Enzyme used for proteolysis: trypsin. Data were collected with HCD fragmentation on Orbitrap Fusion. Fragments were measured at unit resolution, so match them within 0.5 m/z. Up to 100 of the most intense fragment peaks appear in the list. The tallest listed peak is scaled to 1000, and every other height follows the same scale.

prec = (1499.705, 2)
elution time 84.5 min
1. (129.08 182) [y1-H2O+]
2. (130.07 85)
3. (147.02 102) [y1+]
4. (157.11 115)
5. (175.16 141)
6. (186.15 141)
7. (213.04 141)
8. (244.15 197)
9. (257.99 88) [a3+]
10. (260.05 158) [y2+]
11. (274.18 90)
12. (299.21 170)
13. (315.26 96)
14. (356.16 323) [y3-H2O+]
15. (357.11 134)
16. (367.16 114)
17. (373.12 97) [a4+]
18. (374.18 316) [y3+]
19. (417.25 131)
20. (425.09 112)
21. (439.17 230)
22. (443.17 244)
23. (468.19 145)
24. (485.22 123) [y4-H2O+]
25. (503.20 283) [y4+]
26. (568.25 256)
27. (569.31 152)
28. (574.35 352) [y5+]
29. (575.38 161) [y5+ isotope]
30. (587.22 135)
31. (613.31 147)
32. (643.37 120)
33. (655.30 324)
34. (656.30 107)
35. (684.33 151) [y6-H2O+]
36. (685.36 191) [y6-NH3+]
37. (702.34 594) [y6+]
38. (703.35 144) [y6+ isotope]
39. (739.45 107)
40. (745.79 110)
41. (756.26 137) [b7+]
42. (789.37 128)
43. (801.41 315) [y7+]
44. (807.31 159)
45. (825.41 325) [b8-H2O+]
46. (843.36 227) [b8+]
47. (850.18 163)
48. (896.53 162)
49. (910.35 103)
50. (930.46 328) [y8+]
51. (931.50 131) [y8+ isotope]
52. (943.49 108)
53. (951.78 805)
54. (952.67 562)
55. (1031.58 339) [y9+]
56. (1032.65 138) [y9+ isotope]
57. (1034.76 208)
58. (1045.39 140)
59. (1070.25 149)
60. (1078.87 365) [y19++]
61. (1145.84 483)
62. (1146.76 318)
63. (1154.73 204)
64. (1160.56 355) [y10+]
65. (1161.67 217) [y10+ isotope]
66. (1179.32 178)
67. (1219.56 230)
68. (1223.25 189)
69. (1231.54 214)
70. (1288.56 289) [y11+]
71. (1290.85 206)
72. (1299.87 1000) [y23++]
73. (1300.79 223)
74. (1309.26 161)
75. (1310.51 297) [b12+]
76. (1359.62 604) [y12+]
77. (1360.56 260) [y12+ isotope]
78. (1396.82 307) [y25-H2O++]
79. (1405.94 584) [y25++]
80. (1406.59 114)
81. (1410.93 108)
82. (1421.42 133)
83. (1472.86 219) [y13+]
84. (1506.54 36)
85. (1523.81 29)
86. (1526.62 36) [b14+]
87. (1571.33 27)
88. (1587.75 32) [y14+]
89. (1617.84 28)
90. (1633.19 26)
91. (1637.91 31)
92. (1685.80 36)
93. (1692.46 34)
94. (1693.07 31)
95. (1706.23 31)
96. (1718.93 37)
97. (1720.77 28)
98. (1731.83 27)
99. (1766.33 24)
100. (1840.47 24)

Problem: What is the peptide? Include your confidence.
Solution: STPDPEESPQELTDLAQETEVQAENIK (99%)